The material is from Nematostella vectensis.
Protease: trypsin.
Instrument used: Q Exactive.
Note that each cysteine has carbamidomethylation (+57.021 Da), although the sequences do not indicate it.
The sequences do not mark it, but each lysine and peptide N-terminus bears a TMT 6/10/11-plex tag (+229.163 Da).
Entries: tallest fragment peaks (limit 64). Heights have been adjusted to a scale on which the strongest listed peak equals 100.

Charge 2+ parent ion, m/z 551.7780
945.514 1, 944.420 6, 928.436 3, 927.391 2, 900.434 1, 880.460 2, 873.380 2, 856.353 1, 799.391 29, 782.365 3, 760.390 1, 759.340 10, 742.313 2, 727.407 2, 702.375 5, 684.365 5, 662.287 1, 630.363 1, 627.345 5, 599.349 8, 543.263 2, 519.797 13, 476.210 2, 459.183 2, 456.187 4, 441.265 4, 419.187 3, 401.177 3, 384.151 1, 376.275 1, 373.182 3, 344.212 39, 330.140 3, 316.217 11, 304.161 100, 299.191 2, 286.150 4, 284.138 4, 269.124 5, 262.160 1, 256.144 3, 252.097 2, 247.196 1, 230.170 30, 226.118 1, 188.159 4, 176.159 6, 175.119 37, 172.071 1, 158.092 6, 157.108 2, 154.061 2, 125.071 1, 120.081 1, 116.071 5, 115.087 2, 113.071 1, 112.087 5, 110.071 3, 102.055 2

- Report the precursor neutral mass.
  By the relation M = (m/z − 1.00728) × 2, M is 1101.541 Da.

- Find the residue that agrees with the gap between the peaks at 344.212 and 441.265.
  With a residue mass of 97.053, proline (P) matches the gap of 97.053.

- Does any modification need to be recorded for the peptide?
  Yes. Present: deamidation on N5.

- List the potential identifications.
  {"NPWGN(+0.98)ER": "99%"}

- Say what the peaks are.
    102.055 imm(E)
  112.087 imm(R-17)
  157.108 y1-18
  158.092 y1-17
  175.119 y1
  230.170 intact tag
  256.144 PW-28 internal
  284.138 PW internal
  286.150 y2-18
  304.161 y2
  316.217 a1
  344.212 b1
  401.177 y3-18
  419.187 y3
  441.265 b2
  456.187 PWGN(+0.98) internal
  459.183 y4-17
  476.210 y4
  543.263 prec-17^2
  599.349 a3
  627.345 b3
  662.287 y5
  684.365 b4
  742.313 y6-17
  759.340 y6
  782.365 b5-17
  799.391 b5
  900.434 a6
  928.436 b6

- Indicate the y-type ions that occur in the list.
  y1, y2, y3, y4, y5 and y6.

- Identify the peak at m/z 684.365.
  m/z 684.365 is labelled b4, which refers to the first 4 residues (NPWG), charge 1+.